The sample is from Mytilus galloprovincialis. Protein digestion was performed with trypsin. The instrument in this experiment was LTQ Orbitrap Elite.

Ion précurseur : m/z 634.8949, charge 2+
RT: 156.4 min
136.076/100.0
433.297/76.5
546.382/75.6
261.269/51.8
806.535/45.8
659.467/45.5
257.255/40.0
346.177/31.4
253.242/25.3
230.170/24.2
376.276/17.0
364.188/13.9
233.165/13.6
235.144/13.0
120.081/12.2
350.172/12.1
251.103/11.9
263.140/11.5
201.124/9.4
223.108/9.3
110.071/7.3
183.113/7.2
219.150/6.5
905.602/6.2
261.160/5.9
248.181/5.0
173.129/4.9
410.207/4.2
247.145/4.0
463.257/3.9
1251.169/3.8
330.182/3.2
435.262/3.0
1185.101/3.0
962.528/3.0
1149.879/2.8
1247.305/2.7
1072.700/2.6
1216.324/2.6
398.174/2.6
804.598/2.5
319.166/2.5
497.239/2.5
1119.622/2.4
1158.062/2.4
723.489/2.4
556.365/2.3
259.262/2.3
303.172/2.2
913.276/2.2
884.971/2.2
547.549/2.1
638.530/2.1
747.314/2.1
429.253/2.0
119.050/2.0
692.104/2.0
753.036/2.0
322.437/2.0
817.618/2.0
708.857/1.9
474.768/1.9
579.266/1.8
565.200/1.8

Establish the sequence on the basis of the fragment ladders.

The precursor m/z of 634.8949 at charge 2+ translates to a neutral mass of 1267.775 Da.

Reading the y ions from the C-terminus, with water plus a proton (19.018) as the start:
y1 376.276: +357.258 = K(+229.16)
y2 433.297: +57.021 = G
y3 546.382: +113.085 = L/I
y4 659.467: +113.085 = L/I
y5 806.535: +147.068 = F
y6 905.602: +99.067 = V
Interval from the last y ion to the full peptide (MH+): 363.18 = residues left unassigned

From the N-terminus, the b series, with one proton (1.007) as its origin:
b2 201.124: +200.117 = a gap (could be L/I + S, or T + V, in either order)
b3 364.188: +163.064 = Y
b4 463.257: +99.069 = V

These singly charged ions give only part of the sequence: <200.117>YVFLLGK[TMT6plex]. L stands for leucine or isoleucine, which have the same mass.

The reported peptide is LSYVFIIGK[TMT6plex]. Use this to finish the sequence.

200.117: LS, 200.116 by calculation
Its calculated mass is 1267.774 Da, and the precursor gives 1267.775.

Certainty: 99%
Assignments:
376.28	y1 +K[TMT6plex]
433.30	y2 +G
546.38	y3 +I
659.47	y4 +I
806.54	y5 +F
905.60	y6 +V
201.12	b2 +LS
364.19	b3 +Y
463.26	b4 +V
183.11	b2-H2O
346.18	b3-H2O
173.13	a2
435.26	a4
219.15	internal VF-CO
223.11	internal SY-CO
233.17	internal FI-CO
235.14	internal YV-CO
247.15	internal VF
251.10	internal SY
261.16	internal FI
263.14	internal YV
350.17	internal SYV
410.21	internal YVF
497.24	internal SYVF
120.08	immonium F
136.08	immonium Y
230.17	cleaved tag